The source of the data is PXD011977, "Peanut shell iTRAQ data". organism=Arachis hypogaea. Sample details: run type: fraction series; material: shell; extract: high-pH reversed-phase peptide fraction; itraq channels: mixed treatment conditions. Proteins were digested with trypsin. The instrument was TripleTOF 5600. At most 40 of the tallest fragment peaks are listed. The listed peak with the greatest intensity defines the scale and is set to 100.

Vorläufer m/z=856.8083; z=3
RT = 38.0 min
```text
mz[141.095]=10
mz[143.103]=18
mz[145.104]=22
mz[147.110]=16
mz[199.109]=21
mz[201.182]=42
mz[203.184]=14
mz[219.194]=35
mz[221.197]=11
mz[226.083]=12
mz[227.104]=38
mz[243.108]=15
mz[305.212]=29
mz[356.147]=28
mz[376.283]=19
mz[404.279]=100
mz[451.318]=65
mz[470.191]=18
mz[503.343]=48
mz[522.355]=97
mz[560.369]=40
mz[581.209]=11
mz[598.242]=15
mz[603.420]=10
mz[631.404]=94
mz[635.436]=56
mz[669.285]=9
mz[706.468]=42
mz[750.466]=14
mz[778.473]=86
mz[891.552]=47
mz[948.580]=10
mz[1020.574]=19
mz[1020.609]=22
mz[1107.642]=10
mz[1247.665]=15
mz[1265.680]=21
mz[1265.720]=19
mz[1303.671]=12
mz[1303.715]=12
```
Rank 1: [iTRAQ8plex]-VVGAFLESGTPEENQAIAK[iTRAQ8plex] - confident
Modified residues: an iTRAQ 8-plex tag on the N-terminus and an iTRAQ 8-plex tag on K19 | Mass error: -1.0 ppm | Protein match: monodehydroascorbate reductase (NADH) (Ahy_A02g005596, A0A445E7N6) | Organism: Arachis hypogaea
Fragment matches: 451.32 -> y1 | 522.36 -> y2 | 635.44 -> y3 | 706.47 -> y4 | 948.58 -> y6 | 1303.72 -> y9 | 404.28 -> b1 | 503.34 -> b2 | 560.37 -> b3 | 631.40 -> b4 | 778.47 -> b5 | 891.55 -> b6 | 1020.61 -> b7 | 1107.64 -> b8 | 1265.72 -> b10 | 376.28 -> a1 | 227.10 -> internal PE | 243.11 -> internal NQ | 356.15 -> internal PEE | 598.24 -> internal PEENQ | 669.29 -> internal PEENQA | 305.21 -> intact tag